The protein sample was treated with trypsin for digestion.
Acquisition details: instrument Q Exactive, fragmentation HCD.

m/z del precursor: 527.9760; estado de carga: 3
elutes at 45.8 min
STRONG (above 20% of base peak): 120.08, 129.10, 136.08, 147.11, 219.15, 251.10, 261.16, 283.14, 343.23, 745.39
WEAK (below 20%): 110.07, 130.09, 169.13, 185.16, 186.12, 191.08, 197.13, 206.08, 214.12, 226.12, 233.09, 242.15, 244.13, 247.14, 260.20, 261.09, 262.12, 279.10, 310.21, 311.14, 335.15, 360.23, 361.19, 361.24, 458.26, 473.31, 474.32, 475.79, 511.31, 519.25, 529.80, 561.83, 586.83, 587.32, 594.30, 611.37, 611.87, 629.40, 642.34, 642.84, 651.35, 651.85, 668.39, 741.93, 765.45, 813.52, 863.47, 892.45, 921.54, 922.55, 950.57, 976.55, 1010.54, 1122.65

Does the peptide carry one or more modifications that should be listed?
No, there is none to report.

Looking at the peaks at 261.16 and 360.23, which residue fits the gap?
Difference 99.07, in line with valine (V) (residue mass 99.07).

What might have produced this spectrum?
VFNVTAHALGVIVNK
Probability: 99%

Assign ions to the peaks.
110.07: H immonium
120.08: F immonium
129.10: y1-H2O
130.09: y1-NH3
147.11: y1
219.15: a2
242.15: internal ALG
244.13: y2-NH3
247.14: b2
261.16: y2
360.23: y3
361.19: b3
473.31: y4
475.79: y9++
511.31: y10++
561.83: y11++
611.37: y12++
611.87: y12++ M+1
629.40: y6
668.39: y13++
741.93: y14++
813.52: y8
950.57: y9
1010.54: b10
1122.65: y11